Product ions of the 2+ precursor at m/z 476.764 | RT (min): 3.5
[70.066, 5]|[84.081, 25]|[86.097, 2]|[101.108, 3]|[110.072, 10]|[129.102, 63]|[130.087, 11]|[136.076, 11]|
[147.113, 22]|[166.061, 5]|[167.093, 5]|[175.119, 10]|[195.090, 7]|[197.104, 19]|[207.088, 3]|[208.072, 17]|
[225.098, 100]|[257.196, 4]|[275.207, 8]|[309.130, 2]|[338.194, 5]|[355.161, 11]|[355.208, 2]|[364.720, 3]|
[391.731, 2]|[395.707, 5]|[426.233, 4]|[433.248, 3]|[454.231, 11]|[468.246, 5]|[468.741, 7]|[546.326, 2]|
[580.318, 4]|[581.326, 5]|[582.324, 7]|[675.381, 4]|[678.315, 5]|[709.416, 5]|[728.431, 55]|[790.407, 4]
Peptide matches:
- SHPEQVKK: 99%
Formula: C41H69N13O13 | Cleavages seen: 4 of 7 | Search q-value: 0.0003 | Protein: Peroxisomal multifunctional enzyme type 2 (100123018, A0A7M7G8S9) | Protein's organism: Nasonia vitripennis | Observed mass: 951.513 Da | Stretches of unproven order: P3-V6
Annotation: immonium P (70.066) | immonium K-NH3 (84.081) | immonium K (101.108) | immonium H (110.072) | y1-H2O (129.102) | y1-NH3 (130.087) | y1 (147.113) | a2 (197.104) | b2-H2O (207.088) | b2 (225.098) | y2-H2O (257.196) | y2 (275.207) | internal-PEQ (355.161) | y6++ (364.720) | y7++ (433.248) | internal-PEQV (454.231) | precursor-NH3++ (468.246) | internal-PEQVK (582.324) | b6 (678.315) | y6 (728.431)

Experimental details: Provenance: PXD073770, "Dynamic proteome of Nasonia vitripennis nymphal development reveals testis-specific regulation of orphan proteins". The analysed material came from Nasonia vitripennis. The digesting enzyme was trypsin. Tandem mass spectra were obtained on Q Exactive HF.